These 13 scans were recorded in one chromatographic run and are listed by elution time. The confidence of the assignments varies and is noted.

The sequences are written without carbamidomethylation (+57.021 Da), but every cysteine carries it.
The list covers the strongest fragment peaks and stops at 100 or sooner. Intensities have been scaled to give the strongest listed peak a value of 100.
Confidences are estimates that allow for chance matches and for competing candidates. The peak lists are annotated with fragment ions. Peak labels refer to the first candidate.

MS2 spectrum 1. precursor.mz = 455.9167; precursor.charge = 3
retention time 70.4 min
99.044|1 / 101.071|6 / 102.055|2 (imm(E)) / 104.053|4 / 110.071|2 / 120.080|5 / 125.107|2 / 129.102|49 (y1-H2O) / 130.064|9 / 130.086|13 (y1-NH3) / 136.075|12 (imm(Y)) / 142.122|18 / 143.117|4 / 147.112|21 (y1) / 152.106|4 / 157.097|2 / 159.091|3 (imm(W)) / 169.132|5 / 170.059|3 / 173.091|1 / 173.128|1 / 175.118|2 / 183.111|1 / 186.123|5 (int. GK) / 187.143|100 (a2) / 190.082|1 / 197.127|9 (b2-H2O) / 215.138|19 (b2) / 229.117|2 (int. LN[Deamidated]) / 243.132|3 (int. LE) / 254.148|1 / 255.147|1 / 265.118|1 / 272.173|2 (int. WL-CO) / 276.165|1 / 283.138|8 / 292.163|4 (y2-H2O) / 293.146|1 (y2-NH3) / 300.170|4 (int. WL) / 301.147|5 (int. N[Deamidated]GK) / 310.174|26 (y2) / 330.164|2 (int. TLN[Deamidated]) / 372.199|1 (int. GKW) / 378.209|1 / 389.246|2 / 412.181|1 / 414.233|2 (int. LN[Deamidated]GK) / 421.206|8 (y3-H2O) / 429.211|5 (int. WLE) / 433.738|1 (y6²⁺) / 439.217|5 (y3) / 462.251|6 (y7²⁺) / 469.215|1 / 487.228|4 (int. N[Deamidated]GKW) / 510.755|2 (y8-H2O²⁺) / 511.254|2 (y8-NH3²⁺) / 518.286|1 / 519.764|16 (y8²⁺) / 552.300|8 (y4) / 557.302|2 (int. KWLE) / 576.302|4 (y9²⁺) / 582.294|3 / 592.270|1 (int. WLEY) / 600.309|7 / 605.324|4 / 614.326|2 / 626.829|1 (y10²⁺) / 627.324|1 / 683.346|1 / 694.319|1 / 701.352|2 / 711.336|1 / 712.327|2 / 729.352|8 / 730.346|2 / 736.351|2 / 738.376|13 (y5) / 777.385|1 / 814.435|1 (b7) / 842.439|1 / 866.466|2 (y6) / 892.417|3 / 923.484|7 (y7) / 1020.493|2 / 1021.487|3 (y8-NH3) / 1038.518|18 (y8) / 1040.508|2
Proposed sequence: ITLN[Deamidated]GKWLEYK, probability 0.99
Explained intensity: 74%
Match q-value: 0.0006
Neutral mass: 1364.728 Da

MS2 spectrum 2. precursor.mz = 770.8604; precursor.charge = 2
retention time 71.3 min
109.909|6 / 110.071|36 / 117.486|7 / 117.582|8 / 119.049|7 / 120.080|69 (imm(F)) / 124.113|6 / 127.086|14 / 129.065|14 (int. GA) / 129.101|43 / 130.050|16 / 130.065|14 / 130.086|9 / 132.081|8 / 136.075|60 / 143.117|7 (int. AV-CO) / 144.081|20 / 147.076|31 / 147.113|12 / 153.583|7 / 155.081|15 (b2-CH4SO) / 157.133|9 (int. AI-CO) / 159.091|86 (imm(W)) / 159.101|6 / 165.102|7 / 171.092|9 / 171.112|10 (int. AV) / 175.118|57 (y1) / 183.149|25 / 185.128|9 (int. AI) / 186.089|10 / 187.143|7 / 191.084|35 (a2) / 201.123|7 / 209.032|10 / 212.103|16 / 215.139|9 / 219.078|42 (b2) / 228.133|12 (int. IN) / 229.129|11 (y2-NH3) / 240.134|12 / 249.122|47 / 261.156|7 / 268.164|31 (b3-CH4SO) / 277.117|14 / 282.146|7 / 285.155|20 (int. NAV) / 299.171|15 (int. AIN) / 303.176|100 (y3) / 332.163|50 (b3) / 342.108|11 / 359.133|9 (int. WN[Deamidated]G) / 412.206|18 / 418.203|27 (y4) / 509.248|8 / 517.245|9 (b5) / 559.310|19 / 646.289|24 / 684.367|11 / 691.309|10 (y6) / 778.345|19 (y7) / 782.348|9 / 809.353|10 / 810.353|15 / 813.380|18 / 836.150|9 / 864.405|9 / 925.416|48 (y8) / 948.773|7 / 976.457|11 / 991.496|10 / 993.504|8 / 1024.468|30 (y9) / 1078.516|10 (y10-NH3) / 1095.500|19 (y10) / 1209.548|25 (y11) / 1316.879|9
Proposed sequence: M[Oxidation]AINAVFSSWN[Deamidated]GAR, probability 0.99
Explained intensity: 53%
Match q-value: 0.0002
Neutral mass: 1539.706 Da

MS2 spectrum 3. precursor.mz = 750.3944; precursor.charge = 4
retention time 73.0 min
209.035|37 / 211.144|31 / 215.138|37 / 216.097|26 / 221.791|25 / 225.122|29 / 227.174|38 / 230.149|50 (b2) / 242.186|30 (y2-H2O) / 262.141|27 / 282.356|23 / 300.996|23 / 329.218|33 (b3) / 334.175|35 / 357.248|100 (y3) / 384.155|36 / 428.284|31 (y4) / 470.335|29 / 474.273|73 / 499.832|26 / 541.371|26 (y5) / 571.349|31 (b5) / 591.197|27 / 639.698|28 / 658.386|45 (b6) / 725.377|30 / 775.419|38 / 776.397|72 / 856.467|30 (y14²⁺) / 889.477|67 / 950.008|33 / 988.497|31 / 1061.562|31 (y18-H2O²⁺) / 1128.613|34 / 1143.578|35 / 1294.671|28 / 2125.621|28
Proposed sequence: TKVELSQAELDAYYEKHAHELLAPLK picked at isotope +2, probability 0.85; else TKVELSQ[Deamidated]AELDAYYEKHAHELLAPLK picked at isotope +1, probability 0.05
A deamidated peptide is hard to tell from a heavier isotope of the unmodified one.
Explained intensity: 30%
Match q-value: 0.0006
Neutral mass: 2997.548 Da (M+2 peak)

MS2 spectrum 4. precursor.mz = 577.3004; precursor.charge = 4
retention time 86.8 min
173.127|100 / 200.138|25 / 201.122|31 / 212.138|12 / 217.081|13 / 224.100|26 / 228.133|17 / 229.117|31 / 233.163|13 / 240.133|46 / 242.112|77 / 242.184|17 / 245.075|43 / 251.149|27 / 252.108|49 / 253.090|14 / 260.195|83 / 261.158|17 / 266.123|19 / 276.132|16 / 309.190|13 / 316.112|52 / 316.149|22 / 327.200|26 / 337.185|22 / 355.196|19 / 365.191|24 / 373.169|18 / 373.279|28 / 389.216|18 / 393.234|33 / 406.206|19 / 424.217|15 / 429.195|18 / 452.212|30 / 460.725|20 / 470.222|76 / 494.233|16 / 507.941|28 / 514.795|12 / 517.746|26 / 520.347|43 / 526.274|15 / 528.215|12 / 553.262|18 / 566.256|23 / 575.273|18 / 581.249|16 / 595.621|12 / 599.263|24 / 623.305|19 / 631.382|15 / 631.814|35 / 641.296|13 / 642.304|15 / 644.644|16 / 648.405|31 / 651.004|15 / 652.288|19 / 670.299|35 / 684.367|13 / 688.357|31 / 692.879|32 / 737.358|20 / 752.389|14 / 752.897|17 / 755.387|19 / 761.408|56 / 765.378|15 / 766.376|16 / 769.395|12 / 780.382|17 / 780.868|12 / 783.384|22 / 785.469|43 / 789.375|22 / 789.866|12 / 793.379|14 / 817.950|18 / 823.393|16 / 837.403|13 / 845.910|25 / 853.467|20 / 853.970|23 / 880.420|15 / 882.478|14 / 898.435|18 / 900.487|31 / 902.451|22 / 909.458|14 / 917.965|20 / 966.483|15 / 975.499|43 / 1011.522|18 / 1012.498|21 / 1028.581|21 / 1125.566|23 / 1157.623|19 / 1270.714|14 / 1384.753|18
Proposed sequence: unidentified
Neutral mass: 2305.172 Da

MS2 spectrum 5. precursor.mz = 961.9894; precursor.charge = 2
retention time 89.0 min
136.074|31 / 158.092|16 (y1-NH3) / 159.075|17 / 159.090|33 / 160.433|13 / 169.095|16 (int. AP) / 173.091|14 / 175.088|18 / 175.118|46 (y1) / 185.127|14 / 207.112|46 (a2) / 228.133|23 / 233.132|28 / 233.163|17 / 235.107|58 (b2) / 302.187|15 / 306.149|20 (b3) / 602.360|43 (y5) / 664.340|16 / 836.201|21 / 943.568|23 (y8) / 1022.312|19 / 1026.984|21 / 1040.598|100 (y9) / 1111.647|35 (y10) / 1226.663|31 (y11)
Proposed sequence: SFAFNEDAPILDTNVIR picked at isotope +1, probability 0.90
Explained intensity: 59%
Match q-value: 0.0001
Neutral mass: 1921.964 Da (M+1 peak)

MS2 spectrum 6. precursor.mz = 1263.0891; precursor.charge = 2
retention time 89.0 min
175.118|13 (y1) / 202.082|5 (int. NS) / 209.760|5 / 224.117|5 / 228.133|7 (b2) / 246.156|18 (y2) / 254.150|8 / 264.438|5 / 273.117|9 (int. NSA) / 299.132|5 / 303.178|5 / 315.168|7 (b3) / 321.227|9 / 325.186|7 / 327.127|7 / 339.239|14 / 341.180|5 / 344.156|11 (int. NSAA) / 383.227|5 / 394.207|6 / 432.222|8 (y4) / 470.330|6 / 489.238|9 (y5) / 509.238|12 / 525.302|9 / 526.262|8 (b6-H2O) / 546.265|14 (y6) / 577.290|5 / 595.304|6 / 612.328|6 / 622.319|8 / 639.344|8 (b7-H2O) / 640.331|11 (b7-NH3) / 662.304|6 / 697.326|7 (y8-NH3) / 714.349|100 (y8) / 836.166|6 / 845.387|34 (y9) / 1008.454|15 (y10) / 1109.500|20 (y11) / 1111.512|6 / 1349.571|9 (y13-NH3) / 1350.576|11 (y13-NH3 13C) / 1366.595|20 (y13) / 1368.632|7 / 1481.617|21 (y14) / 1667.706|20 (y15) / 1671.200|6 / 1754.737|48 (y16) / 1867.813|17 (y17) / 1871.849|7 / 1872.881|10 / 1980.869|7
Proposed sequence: INSAASLLSWDQETYMPAGGGEAR picked at isotope +1, probability 0.99
Explained intensity: 70%
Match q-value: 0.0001
Neutral mass: 2524.164 Da (M+1 peak)

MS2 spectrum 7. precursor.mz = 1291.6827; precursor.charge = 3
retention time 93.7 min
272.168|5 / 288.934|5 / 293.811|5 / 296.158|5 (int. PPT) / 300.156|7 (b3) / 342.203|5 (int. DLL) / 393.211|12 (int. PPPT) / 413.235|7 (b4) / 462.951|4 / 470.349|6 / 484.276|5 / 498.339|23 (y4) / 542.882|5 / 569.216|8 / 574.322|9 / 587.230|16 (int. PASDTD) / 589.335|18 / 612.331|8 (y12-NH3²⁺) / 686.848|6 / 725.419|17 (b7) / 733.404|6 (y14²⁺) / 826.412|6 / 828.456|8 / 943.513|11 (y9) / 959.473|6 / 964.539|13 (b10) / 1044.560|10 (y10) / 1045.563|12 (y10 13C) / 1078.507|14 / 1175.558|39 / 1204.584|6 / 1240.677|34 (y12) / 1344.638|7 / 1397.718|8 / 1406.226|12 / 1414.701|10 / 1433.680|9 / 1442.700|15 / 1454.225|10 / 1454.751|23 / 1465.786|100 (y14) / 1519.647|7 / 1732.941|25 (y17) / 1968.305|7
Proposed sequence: LADLLQAPAAPPPTPVPASDTDPAVPQPVTAASSEPIIR picked at isotope +2, probability 0.90
Explained intensity: 54%
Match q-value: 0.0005
Neutral mass: 3872.026 Da (M+2 peak)

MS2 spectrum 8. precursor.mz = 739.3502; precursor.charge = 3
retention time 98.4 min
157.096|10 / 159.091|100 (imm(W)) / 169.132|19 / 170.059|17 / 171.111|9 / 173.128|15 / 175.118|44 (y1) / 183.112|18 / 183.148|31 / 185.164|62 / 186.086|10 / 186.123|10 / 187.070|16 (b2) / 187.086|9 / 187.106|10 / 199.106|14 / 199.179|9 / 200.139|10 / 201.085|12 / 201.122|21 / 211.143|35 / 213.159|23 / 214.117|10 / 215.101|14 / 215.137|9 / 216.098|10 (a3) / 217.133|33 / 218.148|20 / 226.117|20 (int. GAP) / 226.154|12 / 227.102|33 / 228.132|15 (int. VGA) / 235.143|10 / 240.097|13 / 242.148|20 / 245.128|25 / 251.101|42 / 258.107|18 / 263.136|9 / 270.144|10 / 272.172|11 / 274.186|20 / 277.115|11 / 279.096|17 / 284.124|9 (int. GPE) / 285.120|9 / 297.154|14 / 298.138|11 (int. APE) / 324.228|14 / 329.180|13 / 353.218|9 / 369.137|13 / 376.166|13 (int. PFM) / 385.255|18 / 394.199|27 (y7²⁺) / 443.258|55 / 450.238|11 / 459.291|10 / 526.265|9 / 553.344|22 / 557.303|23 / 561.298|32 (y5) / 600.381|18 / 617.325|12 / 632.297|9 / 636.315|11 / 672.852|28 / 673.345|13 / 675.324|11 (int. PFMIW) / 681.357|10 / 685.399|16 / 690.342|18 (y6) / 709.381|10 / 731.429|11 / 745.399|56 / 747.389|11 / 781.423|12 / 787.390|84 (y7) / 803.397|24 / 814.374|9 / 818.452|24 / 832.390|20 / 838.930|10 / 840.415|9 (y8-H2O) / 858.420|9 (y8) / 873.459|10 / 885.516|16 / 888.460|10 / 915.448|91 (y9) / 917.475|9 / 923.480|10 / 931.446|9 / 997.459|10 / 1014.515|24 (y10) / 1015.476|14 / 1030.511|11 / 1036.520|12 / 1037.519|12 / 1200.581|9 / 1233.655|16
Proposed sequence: ADGGPEPFMIWVGAPEGESIR picked at isotope +1, probability 0.90
Explained intensity: 29%
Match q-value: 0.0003
Neutral mass: 2215.029 Da (M+1 peak)

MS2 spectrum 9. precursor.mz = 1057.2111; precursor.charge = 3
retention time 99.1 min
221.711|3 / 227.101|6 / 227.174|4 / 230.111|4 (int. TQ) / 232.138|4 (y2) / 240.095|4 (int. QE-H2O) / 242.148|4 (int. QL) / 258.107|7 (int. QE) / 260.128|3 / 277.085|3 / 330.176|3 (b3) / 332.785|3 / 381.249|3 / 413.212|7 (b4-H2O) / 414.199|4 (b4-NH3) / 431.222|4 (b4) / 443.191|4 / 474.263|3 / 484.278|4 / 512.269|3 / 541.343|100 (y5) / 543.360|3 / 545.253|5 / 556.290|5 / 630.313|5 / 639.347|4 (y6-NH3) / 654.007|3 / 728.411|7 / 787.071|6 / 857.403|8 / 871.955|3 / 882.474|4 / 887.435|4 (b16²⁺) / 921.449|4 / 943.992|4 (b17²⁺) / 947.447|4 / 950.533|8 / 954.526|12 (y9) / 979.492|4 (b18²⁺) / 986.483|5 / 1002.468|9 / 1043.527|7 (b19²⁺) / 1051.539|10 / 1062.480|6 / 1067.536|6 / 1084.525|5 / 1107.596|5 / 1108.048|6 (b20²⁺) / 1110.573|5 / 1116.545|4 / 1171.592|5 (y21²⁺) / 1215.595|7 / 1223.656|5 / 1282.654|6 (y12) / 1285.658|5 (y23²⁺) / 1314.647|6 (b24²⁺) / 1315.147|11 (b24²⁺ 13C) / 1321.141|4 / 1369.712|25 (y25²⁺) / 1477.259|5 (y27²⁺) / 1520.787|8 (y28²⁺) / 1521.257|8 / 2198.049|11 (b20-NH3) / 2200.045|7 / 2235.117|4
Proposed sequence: KSNTPALDEFGRDLTQLAQEGQLDPVIGR picked at isotope +1, probability 0.90
Explained intensity: 58%
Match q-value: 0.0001
Neutral mass: 3168.611 Da (M+1 peak)

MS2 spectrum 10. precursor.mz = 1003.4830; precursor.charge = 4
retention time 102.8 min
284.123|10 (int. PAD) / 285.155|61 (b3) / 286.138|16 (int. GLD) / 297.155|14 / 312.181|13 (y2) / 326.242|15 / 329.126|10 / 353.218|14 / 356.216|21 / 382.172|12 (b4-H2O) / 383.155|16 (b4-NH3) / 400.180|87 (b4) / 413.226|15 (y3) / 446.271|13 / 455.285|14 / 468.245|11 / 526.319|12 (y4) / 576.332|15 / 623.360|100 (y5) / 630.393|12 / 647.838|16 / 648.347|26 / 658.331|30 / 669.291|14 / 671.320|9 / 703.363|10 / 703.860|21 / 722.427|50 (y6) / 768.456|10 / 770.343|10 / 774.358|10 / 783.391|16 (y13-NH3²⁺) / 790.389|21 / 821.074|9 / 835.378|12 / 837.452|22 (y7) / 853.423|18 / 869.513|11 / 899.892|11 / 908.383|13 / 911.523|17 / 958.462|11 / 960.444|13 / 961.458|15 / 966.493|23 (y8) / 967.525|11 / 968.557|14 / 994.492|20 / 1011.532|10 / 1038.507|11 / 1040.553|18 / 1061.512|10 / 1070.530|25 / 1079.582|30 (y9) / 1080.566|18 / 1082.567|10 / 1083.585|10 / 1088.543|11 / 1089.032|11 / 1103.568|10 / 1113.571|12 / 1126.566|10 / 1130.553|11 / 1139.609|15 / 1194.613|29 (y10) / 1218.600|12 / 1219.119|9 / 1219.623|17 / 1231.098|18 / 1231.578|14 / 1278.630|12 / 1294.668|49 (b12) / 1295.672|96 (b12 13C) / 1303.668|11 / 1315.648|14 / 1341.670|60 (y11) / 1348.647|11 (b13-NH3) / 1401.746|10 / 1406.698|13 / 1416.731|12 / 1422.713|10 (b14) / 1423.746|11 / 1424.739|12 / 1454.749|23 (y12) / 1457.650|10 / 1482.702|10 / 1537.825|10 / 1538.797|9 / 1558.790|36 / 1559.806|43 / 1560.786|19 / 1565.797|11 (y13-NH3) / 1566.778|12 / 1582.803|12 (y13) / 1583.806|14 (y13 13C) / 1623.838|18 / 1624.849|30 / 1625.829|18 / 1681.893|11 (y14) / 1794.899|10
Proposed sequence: NGLDIPADTHFLAGQMDTATEEVQLFDLEDVPLTHR picked at isotope +2, probability 0.80
Neutral mass: 4009.903 Da (M+2 peak)

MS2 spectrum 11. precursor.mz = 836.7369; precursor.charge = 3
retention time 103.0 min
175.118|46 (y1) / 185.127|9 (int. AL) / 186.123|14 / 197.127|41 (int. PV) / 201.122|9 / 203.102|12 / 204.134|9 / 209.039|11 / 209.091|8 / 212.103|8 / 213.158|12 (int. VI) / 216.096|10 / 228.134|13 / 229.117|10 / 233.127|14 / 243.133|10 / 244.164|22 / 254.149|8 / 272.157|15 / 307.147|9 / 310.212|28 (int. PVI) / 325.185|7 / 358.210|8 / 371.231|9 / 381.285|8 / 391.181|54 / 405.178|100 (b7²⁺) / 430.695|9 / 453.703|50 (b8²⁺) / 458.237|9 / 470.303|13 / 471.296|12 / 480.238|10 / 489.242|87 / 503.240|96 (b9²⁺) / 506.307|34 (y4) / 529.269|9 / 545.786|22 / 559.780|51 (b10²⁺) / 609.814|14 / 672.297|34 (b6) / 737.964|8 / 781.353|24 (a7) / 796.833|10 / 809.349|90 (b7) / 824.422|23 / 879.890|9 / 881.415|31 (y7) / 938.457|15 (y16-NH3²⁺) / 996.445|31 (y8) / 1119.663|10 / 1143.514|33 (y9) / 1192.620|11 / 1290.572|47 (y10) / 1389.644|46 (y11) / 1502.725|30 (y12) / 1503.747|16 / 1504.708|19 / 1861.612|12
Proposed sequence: ERAEEGHPVIVFFDEMDALFR picked at isotope +1, probability 0.99
Explained intensity: 60%
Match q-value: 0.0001
Neutral mass: 2507.189 Da (M+1 peak)

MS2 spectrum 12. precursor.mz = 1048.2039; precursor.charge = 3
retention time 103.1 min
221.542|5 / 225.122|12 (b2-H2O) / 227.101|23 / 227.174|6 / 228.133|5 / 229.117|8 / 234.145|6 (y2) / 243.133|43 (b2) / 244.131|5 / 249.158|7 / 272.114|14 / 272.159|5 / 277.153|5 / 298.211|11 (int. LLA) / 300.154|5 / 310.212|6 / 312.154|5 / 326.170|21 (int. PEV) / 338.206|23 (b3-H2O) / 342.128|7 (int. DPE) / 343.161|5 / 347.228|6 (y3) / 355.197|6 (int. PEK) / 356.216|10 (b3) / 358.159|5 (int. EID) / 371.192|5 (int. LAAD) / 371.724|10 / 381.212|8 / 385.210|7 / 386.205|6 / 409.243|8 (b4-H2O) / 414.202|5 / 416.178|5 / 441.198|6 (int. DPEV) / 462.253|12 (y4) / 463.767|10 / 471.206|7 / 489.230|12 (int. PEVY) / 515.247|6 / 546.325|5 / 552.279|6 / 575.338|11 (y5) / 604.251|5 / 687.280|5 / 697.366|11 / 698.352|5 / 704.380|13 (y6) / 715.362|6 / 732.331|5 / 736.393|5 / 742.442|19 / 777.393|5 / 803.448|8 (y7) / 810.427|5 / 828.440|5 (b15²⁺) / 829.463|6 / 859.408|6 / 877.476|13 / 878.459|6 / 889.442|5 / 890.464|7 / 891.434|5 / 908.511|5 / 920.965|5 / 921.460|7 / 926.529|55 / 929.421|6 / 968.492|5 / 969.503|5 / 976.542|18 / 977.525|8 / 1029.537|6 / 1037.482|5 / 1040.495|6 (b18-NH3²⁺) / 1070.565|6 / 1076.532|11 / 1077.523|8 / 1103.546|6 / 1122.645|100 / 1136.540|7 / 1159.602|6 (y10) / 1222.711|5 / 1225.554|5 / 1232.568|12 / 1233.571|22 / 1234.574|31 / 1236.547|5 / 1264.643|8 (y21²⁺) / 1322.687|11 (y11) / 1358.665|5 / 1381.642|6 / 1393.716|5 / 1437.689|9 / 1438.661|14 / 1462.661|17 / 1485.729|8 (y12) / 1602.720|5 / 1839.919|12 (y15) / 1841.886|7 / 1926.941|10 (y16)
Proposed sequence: ELLAADPEVYLSPEKYYDQIVEIDLSK picked at isotope +2, probability 0.99
Explained intensity: 29%
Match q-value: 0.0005
Neutral mass: 3141.590 Da (M+2 peak)

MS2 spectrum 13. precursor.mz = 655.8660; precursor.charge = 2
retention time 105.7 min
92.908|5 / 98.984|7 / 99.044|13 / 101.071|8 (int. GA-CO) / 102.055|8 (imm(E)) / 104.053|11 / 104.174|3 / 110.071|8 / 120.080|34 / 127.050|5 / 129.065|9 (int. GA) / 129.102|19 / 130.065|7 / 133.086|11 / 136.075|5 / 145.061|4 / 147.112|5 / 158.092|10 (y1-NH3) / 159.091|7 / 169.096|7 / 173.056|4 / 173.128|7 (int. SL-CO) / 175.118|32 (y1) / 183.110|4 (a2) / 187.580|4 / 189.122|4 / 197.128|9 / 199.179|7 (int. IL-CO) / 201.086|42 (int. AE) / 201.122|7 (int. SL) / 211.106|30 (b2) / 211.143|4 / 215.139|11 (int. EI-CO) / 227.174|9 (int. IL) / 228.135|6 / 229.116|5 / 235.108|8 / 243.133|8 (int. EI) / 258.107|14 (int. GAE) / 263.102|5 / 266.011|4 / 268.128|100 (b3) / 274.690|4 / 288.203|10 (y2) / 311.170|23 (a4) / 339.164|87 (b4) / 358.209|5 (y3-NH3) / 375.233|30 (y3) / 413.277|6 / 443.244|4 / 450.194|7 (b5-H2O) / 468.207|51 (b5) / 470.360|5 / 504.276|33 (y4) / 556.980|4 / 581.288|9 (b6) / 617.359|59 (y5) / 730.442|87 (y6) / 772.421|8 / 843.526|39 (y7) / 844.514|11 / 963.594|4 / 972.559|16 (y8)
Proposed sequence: LN[Ammonia-loss]GAEILLESLR, probability 0.70
Neutral mass: 1309.717 Da

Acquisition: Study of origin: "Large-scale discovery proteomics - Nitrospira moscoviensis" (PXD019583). The sample was prepared from Nitrospira moscoviensis. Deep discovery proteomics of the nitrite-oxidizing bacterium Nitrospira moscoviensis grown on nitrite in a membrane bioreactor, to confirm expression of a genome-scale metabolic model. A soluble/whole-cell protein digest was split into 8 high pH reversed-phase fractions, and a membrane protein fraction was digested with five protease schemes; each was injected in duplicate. The sample: run type: fraction series; strain: M-1; genome: NZ_CP011801.1; material: cells; medium: NOB mineral salts medium with nitrite; setting: membrane bioreactor, steady state; extract: soluble protein fraction, high pH reversed-phase fractionated; fraction: high pH fraction 6. For digestion, trypsin was used. Spectrometer: Q Exactive.